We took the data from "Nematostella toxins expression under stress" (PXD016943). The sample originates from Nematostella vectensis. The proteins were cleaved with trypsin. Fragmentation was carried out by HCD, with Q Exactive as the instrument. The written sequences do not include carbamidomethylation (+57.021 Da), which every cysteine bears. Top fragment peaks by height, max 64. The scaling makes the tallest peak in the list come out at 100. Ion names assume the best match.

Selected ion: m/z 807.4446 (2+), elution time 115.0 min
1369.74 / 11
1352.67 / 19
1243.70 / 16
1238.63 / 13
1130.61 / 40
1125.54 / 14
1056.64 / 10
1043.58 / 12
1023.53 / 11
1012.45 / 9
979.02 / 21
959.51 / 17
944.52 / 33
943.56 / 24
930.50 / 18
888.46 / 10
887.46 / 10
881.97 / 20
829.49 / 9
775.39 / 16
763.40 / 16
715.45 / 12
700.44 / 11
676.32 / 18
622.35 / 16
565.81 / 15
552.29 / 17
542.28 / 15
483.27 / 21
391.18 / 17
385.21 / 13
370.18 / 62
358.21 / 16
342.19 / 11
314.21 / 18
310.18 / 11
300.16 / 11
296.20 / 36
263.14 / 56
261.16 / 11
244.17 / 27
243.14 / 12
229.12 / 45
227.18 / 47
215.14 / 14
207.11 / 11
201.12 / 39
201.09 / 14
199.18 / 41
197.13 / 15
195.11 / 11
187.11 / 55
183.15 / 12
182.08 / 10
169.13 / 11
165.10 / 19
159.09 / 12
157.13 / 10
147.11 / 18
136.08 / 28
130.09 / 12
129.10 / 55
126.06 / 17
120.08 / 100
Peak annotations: {"y3 +KDE": 391.18, "y6 +GEV": 676.32, "y7 +V": 775.39, "y8 +I": 888.46, "y9 +A": 959.51, "b2 +VE": 229.12, "b5 +IEA": 542.28, "a2": 201.12, "a3": 314.21}
Proposed peptide: VEIEAIAIVGEVKDE, 0.90
Modified residues: none; Theoretical neutral mass: 1612.8560 Da; Precursor error: +11.6 ppm; Bond coverage: 7 of 14; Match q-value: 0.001; Neutral mass: 1612.875 Da; Residues whose order the peaks leave open: V1-E2, I3-A5, G10-V12, K13-E15